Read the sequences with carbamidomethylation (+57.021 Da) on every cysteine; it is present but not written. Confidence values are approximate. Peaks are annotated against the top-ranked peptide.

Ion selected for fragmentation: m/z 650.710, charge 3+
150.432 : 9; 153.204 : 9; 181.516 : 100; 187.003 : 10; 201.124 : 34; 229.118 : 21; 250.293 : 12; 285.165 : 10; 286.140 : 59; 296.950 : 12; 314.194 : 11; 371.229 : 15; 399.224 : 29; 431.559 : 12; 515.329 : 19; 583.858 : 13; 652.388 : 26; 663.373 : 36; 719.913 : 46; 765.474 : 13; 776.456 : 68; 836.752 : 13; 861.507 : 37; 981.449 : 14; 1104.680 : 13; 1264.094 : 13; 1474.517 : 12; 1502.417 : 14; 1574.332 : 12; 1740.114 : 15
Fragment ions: {"y5": 515.329, "y6": 652.388, "y7": 765.474, "y12^2+": 663.373, "y13^2+": 719.913, "y14^2+": 776.456, "y16^2+": 861.507, "b2": 229.118, "b3": 286.140, "b4": 399.224, "a2": 201.124, "a4": 371.229}
Candidate: DLGLLLCSVTLLHGLVAR
Confidence: fairly confident, 90%
Other contenders: n/a
Formula: C87H152N24O24S | Share of listed intensity explained: 57% | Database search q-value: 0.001 | Protein: Clathrin adaptor alpha/beta/gamma-adaptin appendage Ig-like subdomain domain-containing protein (CHLRE_12g488850v5, A0A2K3D282) | Protein positions: 201-218 | Organism: Chlamydomonas reinhardtii | Precursor neutral mass: 1949.108 Da

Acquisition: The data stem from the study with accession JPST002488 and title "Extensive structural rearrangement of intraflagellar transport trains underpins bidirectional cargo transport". Species: Chlamydomonas reinhardtii. The sample: strain: CC-4422 (dhc1b-3, mt+); genotype: dhc1b-3 temperature-sensitive dynein-2 heavy chain mutant; material: cilia; treatment: 34 °C for 10 hours, in situ DSSO cross-linking; medium: Tris-acetate-phosphate (TAP); extract: DSSO cross-linked peptides, size exclusion chromatography fraction; fraction: SEC B2. The protease used was trypsin. Instrument | Orbitrap Eclipse.